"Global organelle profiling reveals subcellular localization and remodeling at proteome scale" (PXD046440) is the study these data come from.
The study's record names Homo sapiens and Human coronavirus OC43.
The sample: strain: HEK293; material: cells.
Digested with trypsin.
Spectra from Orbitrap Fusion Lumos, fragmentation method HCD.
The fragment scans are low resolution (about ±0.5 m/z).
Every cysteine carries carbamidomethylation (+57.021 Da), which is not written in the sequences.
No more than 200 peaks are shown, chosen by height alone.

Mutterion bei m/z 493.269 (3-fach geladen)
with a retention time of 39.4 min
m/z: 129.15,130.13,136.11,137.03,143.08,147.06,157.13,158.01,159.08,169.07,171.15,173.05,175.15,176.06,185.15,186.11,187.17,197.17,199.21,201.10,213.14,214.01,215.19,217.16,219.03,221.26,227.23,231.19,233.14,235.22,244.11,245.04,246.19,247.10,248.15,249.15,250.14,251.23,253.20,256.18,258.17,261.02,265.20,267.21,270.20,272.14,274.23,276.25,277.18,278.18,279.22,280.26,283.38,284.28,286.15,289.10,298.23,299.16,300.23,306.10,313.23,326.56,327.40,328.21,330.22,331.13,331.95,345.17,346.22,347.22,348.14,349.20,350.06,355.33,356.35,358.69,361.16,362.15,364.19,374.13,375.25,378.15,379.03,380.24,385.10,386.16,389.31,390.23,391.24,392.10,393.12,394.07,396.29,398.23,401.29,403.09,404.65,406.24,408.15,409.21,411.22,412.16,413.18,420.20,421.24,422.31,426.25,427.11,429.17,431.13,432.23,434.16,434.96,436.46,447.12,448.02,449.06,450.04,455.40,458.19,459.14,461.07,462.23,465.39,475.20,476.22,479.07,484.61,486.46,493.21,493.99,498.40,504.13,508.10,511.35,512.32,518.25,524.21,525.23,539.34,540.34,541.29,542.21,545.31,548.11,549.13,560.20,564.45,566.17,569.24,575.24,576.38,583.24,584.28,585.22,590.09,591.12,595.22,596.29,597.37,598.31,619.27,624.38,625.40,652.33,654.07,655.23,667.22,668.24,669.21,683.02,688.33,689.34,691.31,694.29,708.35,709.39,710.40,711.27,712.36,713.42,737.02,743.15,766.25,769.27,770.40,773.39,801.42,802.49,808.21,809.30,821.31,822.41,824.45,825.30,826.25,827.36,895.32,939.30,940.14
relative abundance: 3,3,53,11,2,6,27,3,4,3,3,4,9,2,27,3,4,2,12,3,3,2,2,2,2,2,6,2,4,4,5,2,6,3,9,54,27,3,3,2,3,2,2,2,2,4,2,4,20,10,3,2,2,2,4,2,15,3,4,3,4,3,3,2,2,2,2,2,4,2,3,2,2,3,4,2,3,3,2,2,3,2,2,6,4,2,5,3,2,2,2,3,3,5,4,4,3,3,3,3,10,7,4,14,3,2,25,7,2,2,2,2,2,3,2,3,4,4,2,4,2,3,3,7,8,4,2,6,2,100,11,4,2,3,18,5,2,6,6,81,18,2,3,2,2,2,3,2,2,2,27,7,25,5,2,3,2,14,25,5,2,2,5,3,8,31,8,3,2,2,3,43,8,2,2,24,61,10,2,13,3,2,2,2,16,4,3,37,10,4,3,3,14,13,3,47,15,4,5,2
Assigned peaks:
* 175.15 = y1
* 306.10 = y2
* 420.20 = y3
* 583.24 = y4
* 654.07 = y5
* 769.27 = y6
* 826.25 = y7
* 426.25 = b4
* 539.34 = b5
* 709.39 = b7
* 824.45 = b8
* 511.35 = a5
* 157.13 = b3(2+) or y1-18
* 652.33 = b12(2+) or b6
* 136.11 = imm. Y
* 421.24 = y3 M+1
* 427.11 = b4 M+1
* 540.34 = b5 M+1
* 584.28 = y4 M+1
* 655.23 = y5 M+1
* 710.40 = b7 M+1
* 770.40 = y6 M+1
* 825.30 = b8 M+1
* 827.36 = y7 M+1
Top candidate: RGVLLLGDAYNMR
Estimated probability: 99%
Modifications: none; Calculated monoisotopic mass: 1476.7871 Da; Backbone bonds with an ion: 9 of 12; Source protein: Squalene monooxygenase (SQLE, Q14534); Organism: Homo sapiens; Order taken from the database: R1-L4